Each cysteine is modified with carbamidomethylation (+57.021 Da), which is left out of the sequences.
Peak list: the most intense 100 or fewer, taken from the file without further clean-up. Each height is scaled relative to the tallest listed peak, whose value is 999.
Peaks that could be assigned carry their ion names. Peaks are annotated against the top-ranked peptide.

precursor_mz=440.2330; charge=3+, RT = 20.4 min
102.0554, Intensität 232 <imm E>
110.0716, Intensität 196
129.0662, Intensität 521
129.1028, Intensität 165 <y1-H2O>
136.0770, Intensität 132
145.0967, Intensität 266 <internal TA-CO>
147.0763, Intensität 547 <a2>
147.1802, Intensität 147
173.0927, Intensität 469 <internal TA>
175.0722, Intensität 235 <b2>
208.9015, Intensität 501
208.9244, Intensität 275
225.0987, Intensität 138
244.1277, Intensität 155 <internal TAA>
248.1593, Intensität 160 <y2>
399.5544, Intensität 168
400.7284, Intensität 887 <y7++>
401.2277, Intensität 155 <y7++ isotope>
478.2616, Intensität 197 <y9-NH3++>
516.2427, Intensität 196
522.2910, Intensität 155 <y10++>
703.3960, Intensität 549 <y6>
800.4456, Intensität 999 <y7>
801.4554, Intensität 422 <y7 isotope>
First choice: SSTAATPPKTETK (high)
Mods: none | Theoretical neutral mass: 1317.6776 Da | Share of listed intensity explained: 71% | Cleavages seen: 5 of 12 | From protein: Putative regulatory protein FmdB zinc ribbon domain-containing protein (RAM_42695, A0A9R0UDJ6) | Residues: 63-75 | Species: Amycolatopsis mediterranei | Measured neutral mass: 1317.677 Da

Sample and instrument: Sample organism: Amycolatopsis mediterranei S699. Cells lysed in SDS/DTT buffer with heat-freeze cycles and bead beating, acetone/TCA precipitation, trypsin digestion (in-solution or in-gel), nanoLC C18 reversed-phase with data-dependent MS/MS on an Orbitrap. Experimental condition: material: cells. Protease: trypsin. Measurements were performed with Q Exactive as the instrument.